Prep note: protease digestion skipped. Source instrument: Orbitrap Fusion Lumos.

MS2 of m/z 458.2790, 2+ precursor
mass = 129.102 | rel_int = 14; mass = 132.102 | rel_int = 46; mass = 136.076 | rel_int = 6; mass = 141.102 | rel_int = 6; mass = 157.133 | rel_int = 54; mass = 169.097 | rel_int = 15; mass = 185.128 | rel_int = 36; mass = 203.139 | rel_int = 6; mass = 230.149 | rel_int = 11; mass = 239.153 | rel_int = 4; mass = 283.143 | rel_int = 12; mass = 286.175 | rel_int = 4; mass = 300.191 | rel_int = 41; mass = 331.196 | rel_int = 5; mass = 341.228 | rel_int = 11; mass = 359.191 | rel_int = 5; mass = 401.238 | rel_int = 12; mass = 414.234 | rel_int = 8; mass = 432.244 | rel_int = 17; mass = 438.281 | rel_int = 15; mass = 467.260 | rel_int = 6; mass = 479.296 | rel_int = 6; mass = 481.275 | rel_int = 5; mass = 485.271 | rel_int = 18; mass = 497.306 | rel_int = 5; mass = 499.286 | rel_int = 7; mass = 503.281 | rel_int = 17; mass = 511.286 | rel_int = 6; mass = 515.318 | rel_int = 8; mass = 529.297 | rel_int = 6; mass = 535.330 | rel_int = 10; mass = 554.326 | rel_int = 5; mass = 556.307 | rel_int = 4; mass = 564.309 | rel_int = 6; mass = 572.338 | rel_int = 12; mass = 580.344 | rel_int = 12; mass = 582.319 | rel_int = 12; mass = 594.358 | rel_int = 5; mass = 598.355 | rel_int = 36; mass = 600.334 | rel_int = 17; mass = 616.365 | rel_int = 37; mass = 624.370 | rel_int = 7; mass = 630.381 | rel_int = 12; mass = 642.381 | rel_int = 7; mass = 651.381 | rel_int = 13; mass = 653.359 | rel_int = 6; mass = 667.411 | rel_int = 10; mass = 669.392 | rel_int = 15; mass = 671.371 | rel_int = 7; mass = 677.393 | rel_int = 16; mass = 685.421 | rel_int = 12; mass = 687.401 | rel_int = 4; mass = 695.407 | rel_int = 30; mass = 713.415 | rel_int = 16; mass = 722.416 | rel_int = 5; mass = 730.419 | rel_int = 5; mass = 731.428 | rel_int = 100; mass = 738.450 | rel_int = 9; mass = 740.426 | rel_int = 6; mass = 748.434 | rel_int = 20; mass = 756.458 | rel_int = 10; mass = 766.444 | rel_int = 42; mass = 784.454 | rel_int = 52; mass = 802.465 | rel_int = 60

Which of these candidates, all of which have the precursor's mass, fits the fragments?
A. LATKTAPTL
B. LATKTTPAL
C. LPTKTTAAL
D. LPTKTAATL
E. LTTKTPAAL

Option B.

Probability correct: 99%
Annotation: [(132.102, "y1"), (141.102, "int. PA-CO"), (157.133, "a2"), (169.097, "int. PA"), (185.128, "b2"), (203.139, "y2"), (230.149, "int. TK"), (286.175, "b3"), (300.191, "y3"), (331.196, "int. TKT"), (401.238, "y4"), (432.244, "int. TKTT"), (497.306, "b5-H2O"), (515.318, "b5"), (598.355, "b6-H2O"), (616.365, "b6"), (630.381, "y6"), (685.421, "a7"), (695.407, "b7-H2O"), (713.415, "b7"), (731.428, "y7"), (756.458, "a8"), (766.444, "b8-H2O"), (784.454, "b8"), (802.465, "y8")]